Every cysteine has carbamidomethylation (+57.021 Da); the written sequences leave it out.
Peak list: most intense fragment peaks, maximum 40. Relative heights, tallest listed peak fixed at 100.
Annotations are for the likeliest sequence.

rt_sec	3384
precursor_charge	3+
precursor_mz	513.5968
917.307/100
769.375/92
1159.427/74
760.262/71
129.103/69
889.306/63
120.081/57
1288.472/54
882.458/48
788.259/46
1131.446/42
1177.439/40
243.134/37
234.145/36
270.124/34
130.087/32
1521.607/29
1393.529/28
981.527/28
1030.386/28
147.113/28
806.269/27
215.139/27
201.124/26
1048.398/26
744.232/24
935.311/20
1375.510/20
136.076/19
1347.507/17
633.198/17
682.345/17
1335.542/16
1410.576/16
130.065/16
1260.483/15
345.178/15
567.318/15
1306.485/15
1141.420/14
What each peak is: 147.113 y_1; 567.318 y_4; 682.345 y_5; 769.375 y_6; 882.458 y_7; 981.527 y_8; 129.103 y_1-H2O; 130.087 y_1-NH3; 136.076 imm(Y)
Call: EWLEVLSDEYKK
Estimated confidence: very strong, 99%
Chemical formula: C71H107N15O23 | Theoretical neutral mass: 1537.7664 Da | Backbone bonds with an ion: 6 of 11 | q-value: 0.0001 | Stretches of unproven order: E1-E4, E9-K11

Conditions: Conditions of this sample: organism: Treponema phagedenis; material: cell pellet. Proteins were digested with trypsin. Mass spectrometer used: Q Exactive.